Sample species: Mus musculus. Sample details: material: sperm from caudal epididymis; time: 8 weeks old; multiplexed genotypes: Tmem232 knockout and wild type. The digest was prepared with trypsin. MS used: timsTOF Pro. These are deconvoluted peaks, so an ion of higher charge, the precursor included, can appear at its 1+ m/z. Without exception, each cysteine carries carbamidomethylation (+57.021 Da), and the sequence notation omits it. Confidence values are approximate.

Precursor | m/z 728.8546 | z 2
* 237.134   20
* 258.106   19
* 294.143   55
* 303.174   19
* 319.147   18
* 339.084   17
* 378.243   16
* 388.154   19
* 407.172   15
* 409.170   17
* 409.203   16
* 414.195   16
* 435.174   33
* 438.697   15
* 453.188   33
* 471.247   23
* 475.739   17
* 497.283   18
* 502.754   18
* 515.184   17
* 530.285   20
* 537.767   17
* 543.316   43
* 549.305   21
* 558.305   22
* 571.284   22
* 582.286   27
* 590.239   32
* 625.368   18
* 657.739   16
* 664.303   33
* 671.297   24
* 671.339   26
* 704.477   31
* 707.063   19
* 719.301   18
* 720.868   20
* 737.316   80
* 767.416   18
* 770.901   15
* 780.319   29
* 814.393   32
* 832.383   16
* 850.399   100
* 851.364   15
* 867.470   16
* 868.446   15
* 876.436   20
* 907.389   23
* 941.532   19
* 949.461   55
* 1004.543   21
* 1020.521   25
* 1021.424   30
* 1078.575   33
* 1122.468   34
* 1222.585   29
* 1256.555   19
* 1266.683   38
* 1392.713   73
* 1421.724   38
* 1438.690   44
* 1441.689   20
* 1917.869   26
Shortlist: {"EWHHFLVVN[+0.9840]M[+15.9949]K": "fairly confident"}
Calculated mass: 1455.6969 Da; Bond coverage: 8 of 10; Precursor neutral mass: 1455.695 Da
Peak labels: 294.143 y2 +M[+15.9949]K; 409.170 y3 +N[+0.9840]; 867.470 y7; 1004.543 y8 +H; 571.284 y9++ +H; 453.188 b3 +EWH; 590.239 b4 +H; 737.316 b5 +F; 850.399 b6 +L; 949.461 b7 +V; 582.286 b9++ +VN[+0.9840]; 543.316 y5-CH4SO; 435.174 b3-H2O; 719.301 b5-H2O; 832.383 b6-H2O; 497.283 internal HFLV